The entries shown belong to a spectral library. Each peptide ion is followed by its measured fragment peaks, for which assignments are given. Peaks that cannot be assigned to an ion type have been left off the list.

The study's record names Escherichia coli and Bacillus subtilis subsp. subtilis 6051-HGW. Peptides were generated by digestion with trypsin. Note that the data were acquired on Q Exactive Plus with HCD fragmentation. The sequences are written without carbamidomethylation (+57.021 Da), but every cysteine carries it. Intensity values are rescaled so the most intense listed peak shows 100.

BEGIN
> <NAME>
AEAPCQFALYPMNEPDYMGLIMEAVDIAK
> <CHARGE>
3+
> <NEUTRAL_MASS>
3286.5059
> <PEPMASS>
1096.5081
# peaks
m/z:229.100 height:11 label:PM internal
m/z:258.091 height:17 label:PC internal
m/z:272.123 height:7 label:b3
m/z:331.234 height:20 label:y3
m/z:332.129 height:6 label:MEA internal
m/z:343.143 height:34 label:PMN internal
m/z:376.150 height:26 label:PDY internal
m/z:386.149 height:54 label:PCQ internal
m/z:446.261 height:57 label:y4
m/z:457.188 height:19 label:APCQ internal
m/z:472.185 height:93 label:PMNE internal
m/z:533.219 height:36 label:PCQF internal
m/z:545.330 height:23 label:y5
m/z:604.256 height:39 label:PCQFA internal
m/z:616.365 height:32 label:y6
m/z:677.298 height:10 label:PDYMGL internal
m/z:684.268 height:20 label:PMNEPD internal
m/z:745.406 height:39 label:y7
m/z:804.331 height:31 label:b7
m/z:833.421 height:21 label:y15++
m/z:875.371 height:30 label:b8
m/z:876.453 height:93 label:y8
m/z:988.451 height:65 label:b9
m/z:989.529 height:73 label:y9
m/z:1069.003 height:47 label:y19++
m/z:1069.504 height:88 label:y19++ M+1
m/z:1102.626 height:17 label:y10
m/z:1134.489 height:6 label:b10-NH3
m/z:1150.532 height:21 label:y20++
m/z:1151.039 height:41 label:y20++ M+1
m/z:1151.522 height:100 label:b10
m/z:1159.635 height:89 label:y11
m/z:1290.674 height:40 label:y12
m/z:1453.728 height:6 label:y13
m/z:1622.725 height:8 label:b14
m/z:1665.823 height:100 label:y15
END
How sure: confident, 99%

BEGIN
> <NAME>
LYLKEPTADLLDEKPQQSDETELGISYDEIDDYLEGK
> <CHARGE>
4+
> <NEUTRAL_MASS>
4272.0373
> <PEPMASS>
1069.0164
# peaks
m/z:315.165 height:14 label:y3-H2O
m/z:333.176 height:34 label:y3
m/z:366.131 height:9 label:SYD internal
m/z:390.240 height:8 label:b3
m/z:446.262 height:33 label:y4
m/z:518.333 height:7 label:b4
m/z:609.329 height:24 label:y5
m/z:647.376 height:29 label:b5
m/z:685.279 height:8 label:PQQSDE internal
m/z:724.353 height:15 label:y6
m/z:839.378 height:55 label:y7
m/z:952.466 height:39 label:y8
m/z:983.518 height:9 label:b17-NH3++
m/z:1031.554 height:9 label:b9
m/z:1081.502 height:28 label:y9
m/z:1157.562 height:9 label:b20++
m/z:1196.522 height:64 label:y10
m/z:1257.705 height:9 label:b11
m/z:1264.116 height:10 label:b22-NH3++
m/z:1272.623 height:29 label:b22++
m/z:1273.123 height:50 label:b22++ M+1
m/z:1357.654 height:24 label:b24++
m/z:1359.596 height:57 label:y11
m/z:1372.719 height:12 label:b12
m/z:1446.618 height:100 label:y12
m/z:1616.727 height:33 label:y14
END
How sure: confident, 99%

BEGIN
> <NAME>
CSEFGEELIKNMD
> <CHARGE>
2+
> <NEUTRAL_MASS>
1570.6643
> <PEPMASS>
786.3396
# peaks
m/z:120.081 height:35 label:F immonium
m/z:133.043 height:20 label:a1
m/z:187.071 height:12 label:GE internal
m/z:218.096 height:14 label:NM-CO internal
m/z:220.075 height:30 label:a2
m/z:230.059 height:29 label:b2-H2O
m/z:242.186 height:5 label:IK internal
m/z:246.091 height:17 label:NM internal
m/z:248.070 height:62 label:b2
m/z:265.086 height:7 label:y2
m/z:316.114 height:6 label:GEE internal
m/z:356.228 height:6 label:IKN internal
m/z:359.102 height:83 label:b3-H2O
m/z:362.101 height:4 label:y3-NH3
m/z:364.150 height:4 label:SEF internal
m/z:372.174 height:5 label:EEL internal
m/z:374.187 height:6 label:KNM internal
m/z:377.113 height:84 label:b3
m/z:379.128 height:18 label:y3
m/z:463.185 height:6 label:EFGE internal
m/z:490.198 height:19 label:y4-NH3
m/z:496.184 height:6 label:a4
m/z:506.169 height:4 label:b4-H2O
m/z:507.223 height:100 label:y4
m/z:524.183 height:15 label:b4
m/z:603.284 height:5 label:y5-NH3
m/z:620.309 height:30 label:y5
m/z:654.309 height:7 label:b11++
m/z:692.232 height:5 label:b6-H2O
m/z:710.246 height:5 label:b6
m/z:733.389 height:15 label:y6
m/z:839.289 height:14 label:b7
m/z:862.438 height:13 label:y7
m/z:934.368 height:5 label:b8-H2O
m/z:952.375 height:19 label:b8
m/z:991.470 height:9 label:y8
m/z:1031.477 height:7 label:y9-NH3
m/z:1048.492 height:32 label:y9
m/z:1065.461 height:16 label:b9
m/z:1178.547 height:4 label:y10-NH3
m/z:1195.572 height:26 label:y10
m/z:1307.595 height:7 label:b11
END
How sure: confident, 99%

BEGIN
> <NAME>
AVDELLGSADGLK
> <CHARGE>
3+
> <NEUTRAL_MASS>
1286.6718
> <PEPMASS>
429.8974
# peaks
m/z:129.103 height:9 label:y1-H2O
m/z:130.086 height:6 label:y1-NH3
m/z:143.118 height:64 label:a2
m/z:147.113 height:22 label:y1
m/z:171.113 height:18 label:b2
m/z:217.083 height:16 label:DE-CO internal
m/z:245.077 height:73 label:DE internal
m/z:260.198 height:5 label:y2
m/z:286.139 height:26 label:b3
m/z:315.168 height:4 label:y7-H2O++
m/z:317.218 height:26 label:y3
m/z:358.160 height:34 label:DEL internal
m/z:415.181 height:23 label:b4
m/z:432.245 height:18 label:y4
m/z:500.271 height:8 label:a5
m/z:503.283 height:17 label:y5
m/z:528.266 height:7 label:b5
m/z:590.314 height:18 label:y6
m/z:629.323 height:17 label:y7-H2O
m/z:647.336 height:100 label:y7
m/z:760.414 height:14 label:y8
END
How sure: confident, 99%

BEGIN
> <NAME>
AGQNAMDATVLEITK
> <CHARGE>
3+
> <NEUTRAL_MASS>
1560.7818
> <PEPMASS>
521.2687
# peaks
m/z:129.065 height:10 label:b2
m/z:129.102 height:31 label:y1-H2O
m/z:147.113 height:13 label:y1
m/z:248.161 height:41 label:y2
m/z:361.245 height:9 label:y3
m/z:425.181 height:9 label:b5-NH3
m/z:442.207 height:19 label:b5
m/z:490.289 height:38 label:y4
m/z:603.372 height:100 label:y5
m/z:702.438 height:39 label:y6
m/z:803.487 height:33 label:y7
m/z:971.543 height:12 label:y9-H2O
m/z:989.544 height:10 label:y9
END
How sure: confident, 99%